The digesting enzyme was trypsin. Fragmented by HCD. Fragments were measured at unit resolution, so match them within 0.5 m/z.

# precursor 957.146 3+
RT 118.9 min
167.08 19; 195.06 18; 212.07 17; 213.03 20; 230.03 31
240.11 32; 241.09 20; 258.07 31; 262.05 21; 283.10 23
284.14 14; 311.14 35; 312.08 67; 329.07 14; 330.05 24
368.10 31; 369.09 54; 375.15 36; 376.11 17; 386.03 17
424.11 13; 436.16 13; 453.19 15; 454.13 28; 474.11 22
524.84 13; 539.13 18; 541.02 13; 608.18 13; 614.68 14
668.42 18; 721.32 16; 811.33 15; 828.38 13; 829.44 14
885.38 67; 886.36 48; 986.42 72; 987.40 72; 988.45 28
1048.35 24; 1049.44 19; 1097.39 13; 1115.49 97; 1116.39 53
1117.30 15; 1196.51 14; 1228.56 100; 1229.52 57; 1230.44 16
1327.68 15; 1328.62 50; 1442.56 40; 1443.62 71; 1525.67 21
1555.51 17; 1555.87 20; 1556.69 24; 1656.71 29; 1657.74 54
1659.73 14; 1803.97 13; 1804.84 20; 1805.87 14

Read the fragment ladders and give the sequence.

With m/z 957.146 and charge 3+, the precursor has a neutral mass of 2868.416 Da.

We read the y series from the C-terminus, starting from water plus a proton (19.018):
y2 262.05: +243.03 = a gap, perhaps D + K/Q, or E + N, or G + W, or R + S
y3 375.15: +113.10 = L/I
y4 474.11: +98.96 = V
y5 668.42: +194.31 = H(+57.02)
y6 828.38: +159.96 = C(+57.02)
y7 885.38: +57.00 = G
y8 986.42: +101.04 = T
y9 1115.49: +129.07 = E
y10 1228.56: +113.07 = L/I
y11 1327.68: +99.12 = V
y12 1442.56: +114.88 = D
y13 1555.87: +113.31 = L/I
y14 1656.71: +100.84 = T
y15 1803.97: +147.26 = F
From the end of the y ladder to the whole peptide (MH+): 1065.45 = an open gap

For the b series, read from the N-terminus and start from a proton (1.007):
b2 258.07: +257.06 = a gap, perhaps A + W, or C(+57.02) + P, or E + K/Q, or R + T
b3 329.07: +71.00 = A
b4 386.03: +56.96 = G

Joining the ladders at b 386.03 and y 1803.97: 680.43 = an open gap

Sequence with mass gaps: [257.06 Da]AG[680.43 Da]FTLDVLETGC[Carbamidomethyl]H[Carbamidomethyl]VL[243.03 Da]. Read L as L or I.

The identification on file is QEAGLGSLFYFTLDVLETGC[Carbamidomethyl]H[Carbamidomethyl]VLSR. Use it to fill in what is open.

QE accounts for the 257.06 gap (calc. 257.101).
LGSLFY accounts for the 680.43 gap (calc. 680.353).
SR accounts for the 243.03 gap (calc. 243.133).
Peptide mass: 2868.412 Da (calculated).

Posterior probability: 90%
Annotated peaks: 262.05: y2 +SR; 375.15: y3 +L; 474.11: y4 +V; 668.42: y5 +H[Carbamidomethyl]; 828.38: y6 +C[Carbamidomethyl]; 885.38: y7 +G; 986.42: y8 +T; 1115.49: y9 +E; 1228.56: y10 +L; 614.68: y10(2+); 1327.68: y11 +V; 1442.56: y12 +D; 1555.87: y13 +L; 1656.71: y14 +T; 1803.97: y15 +F; 258.07: b2 +QE; 329.07: b3 +A; 386.03: b4 +G; 811.33: y6-NH3; 1097.39: y9-H2O; 240.11: b2-H2O; 311.14: b3-H2O; 312.08: b3-NH3; 368.10: b4-H2O; 369.09: b4-NH3; 539.13: b6-NH3; 1196.51: b11-NH3; 1525.67: b14-NH3; 230.03: a2; 886.36: y7+i; 1116.39: y9+i; 1229.52: y10+i; 1556.69: y13+i